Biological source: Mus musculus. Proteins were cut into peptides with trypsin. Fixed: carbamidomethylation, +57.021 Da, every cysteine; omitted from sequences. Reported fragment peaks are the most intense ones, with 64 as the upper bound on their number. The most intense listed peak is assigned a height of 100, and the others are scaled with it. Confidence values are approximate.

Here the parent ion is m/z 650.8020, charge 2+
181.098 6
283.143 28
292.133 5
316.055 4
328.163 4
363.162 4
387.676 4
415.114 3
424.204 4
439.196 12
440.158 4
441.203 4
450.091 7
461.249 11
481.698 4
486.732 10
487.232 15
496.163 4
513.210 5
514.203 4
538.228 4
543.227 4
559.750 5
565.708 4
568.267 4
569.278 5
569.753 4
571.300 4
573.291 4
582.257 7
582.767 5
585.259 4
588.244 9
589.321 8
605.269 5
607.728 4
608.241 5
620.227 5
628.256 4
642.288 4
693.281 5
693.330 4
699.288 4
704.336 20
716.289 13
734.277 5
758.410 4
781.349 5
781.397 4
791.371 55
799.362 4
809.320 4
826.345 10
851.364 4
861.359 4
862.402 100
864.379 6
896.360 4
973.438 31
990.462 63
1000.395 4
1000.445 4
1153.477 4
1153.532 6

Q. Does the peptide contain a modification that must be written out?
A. No, there is none to report.

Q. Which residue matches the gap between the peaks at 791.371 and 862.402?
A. It works out to 71.031, which fits alanine (A) (residue mass 71.037).

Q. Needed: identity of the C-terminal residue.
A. K (lysine).

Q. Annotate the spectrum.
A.
461.25,y3
704.34,y5
791.37,y6
862.40,y7
990.46,y8
1153.53,y9
439.20,b3
571.30,y4-H2O
387.68,y6-NH3^2+
973.44,y8-NH3
486.73,y8-H2O^2+
568.27,y9-H2O^2+
283.14,a2
642.29,precursor-NH3^2+

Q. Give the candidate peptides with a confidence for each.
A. {"FYQASDQWQK": "99%"}